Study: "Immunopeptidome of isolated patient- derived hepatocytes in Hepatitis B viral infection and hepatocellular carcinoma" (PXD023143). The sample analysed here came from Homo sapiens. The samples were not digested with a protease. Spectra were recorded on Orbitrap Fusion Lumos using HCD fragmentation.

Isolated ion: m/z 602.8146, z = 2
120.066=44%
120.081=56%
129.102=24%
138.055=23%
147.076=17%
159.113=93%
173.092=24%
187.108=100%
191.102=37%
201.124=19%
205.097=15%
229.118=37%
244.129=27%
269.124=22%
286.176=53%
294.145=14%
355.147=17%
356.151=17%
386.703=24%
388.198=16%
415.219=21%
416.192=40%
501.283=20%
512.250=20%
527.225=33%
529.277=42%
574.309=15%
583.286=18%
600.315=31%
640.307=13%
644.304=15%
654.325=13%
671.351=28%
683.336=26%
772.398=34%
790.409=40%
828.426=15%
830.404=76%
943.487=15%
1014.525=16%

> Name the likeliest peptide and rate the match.
SVVEPGNFIAAT (firm)

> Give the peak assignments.
y1: 120.066
imm. F: 120.081
a2: 159.113
y2-H2O: 173.092
b2: 187.108
y2: 191.102
int(VE-CO): 201.124
int(VE): 229.118
y3-H2O: 244.129
int(PGN): 269.124
b3: 286.176
b4: 415.219
int(PGNF): 416.192
int(PGNFI): 529.277
int(PGNFIA): 600.315
b7: 683.336
y8-H2O: 772.398
y8: 790.409
b8: 830.404
b9: 943.487
b10: 1014.525

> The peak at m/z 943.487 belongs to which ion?
m/z: 943.487 | Ion: b9 | Description: the first 9 residues (SVVEPGNFI), charge 1+

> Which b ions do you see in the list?
b2, b3, b4, b7, b8, b9 and b10.

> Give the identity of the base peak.
m/z 187.108 = b2; the first 2 residues (SV), charge 1+.